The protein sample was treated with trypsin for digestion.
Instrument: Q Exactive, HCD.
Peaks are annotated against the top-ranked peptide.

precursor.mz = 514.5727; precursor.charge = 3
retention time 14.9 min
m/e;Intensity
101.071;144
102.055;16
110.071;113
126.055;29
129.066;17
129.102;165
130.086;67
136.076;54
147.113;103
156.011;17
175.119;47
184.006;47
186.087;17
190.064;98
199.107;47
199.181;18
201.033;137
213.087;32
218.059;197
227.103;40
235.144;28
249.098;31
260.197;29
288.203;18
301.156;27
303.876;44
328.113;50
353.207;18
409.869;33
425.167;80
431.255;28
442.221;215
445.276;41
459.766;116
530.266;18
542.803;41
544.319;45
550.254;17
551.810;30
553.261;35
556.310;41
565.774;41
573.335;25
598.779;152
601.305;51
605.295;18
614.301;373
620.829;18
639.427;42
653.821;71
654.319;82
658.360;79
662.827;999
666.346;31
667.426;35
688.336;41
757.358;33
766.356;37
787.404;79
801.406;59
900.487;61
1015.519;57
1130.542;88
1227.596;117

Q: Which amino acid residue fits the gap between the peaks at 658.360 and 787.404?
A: The gap amounts to 129.044; the matching residue is glutamate (E) at residue mass 129.043.

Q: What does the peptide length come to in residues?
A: The peptide is 14 residues long.

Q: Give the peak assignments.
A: y1 (147.11); y5 (544.32); y6 (658.36); y7 (787.40); y8 (900.49); y9 (1015.52); y10 (1130.54); y10²⁺ (565.77); y11 (1227.60); y11²⁺ (614.30); y11³⁺ (409.87); y12²⁺ (662.83); y12³⁺ (442.22); b2 (218.06); y1-H2O (129.10); y1-NH3 (130.09); y11-H2O²⁺ (605.30); y12-H2O²⁺ (653.82); y12-NH3²⁺ (654.32); a2 (190.06); internal PD (213.09); internal PDD (328.11); internal PPDD (425.17); E immonium (102.06)

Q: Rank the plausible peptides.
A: GC[+57.0215]PPDDIENPRGSK
Confidence: firm, 99%